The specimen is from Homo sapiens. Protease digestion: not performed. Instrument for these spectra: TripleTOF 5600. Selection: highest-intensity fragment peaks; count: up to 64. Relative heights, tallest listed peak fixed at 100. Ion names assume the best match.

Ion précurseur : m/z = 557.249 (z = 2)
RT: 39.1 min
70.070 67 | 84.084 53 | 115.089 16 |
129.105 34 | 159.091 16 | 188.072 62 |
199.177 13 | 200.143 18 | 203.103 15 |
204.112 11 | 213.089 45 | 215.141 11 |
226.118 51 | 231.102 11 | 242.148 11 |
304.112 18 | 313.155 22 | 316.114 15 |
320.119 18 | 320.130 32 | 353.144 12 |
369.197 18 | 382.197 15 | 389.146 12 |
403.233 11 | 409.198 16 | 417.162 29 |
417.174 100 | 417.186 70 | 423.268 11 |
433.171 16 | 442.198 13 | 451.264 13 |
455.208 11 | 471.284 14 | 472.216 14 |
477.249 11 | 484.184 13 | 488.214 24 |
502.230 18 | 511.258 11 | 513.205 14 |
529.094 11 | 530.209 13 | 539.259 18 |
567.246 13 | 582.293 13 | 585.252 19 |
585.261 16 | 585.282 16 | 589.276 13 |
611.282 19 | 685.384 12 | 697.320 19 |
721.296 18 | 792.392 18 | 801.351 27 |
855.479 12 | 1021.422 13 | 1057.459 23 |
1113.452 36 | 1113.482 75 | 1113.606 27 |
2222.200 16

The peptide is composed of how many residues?
10 residues.

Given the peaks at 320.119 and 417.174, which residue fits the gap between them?
It works out to 97.055, which fits proline (P) (residue mass 97.053).

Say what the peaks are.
[(320.119, "y(2)"), (417.174, "y(3)"), (488.214, "y(4)"), (585.261, "y(5)"), (304.112, "b(3)"), (697.320, "b(7)"), (567.246, "y(5)-H2O"), (1113.482, "precursor"), (159.091, "W immonium")]

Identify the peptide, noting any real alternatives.
SESPQPAPDW, near certain

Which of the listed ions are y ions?
y2, y3, y4 and y5.